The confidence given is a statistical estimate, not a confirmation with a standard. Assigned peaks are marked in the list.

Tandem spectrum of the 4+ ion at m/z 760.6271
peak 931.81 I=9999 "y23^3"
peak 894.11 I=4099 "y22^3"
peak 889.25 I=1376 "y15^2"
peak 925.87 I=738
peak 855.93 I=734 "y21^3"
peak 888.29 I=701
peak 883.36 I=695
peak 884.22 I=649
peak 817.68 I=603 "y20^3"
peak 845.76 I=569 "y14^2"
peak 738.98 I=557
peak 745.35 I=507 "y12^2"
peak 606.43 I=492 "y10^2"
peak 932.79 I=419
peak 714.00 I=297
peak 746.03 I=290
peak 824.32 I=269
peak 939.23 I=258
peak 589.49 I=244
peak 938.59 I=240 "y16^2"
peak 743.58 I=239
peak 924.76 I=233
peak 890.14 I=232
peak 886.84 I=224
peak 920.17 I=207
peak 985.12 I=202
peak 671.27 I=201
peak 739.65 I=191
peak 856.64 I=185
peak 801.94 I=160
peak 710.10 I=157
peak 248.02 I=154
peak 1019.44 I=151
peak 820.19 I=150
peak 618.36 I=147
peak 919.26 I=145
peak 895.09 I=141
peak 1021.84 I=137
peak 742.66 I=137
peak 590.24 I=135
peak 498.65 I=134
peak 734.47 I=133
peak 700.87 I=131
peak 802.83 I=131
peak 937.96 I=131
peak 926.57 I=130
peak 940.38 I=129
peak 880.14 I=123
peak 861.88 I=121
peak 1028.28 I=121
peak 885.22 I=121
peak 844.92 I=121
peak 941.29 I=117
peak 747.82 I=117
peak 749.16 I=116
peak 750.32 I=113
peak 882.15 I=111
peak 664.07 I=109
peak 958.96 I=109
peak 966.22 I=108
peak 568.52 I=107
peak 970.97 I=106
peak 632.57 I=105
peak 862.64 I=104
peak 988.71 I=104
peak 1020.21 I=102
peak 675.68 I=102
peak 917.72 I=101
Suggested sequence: SC[Carbamidomethyl]LNDC[Carbamidomethyl]YDK[Label:13C(6)15N(2)]VSSIYDHLVK[Label:13C(6)15N(2)]EESLIK[Label:13C(6)15N(2)]
Chance of being right: 99%
Other candidates: none in contention
PTMs: carbamidomethylation on C2, carbamidomethylation on C6, a heavy SILAC label on K9, a heavy SILAC label on K19 and a heavy SILAC label on K25; Molecular formula: C112[13C]18H207N27[15N]6O45S2; Calculated mass: 3038.4791 Da; Matched intensity: 61%; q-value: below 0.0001; From protein: 6-phosphogluconate dehydrogenase, decarboxylating (NWMN_2201, A0A0H3KID5); Location: 167-191; Protein's organism: Staphylococcus aureus; Observed mass: 3038.479 Da

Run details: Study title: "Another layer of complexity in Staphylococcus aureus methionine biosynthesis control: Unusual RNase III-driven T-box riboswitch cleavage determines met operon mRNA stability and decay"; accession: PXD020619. In terms of species, the sample is from Staphylococcus aureus subsp. aureus str. Newman. The peptides come from proteins digested with trypsin. The fragments were produced by CID. Fragments were measured at unit resolution, so match them within 0.5 m/z.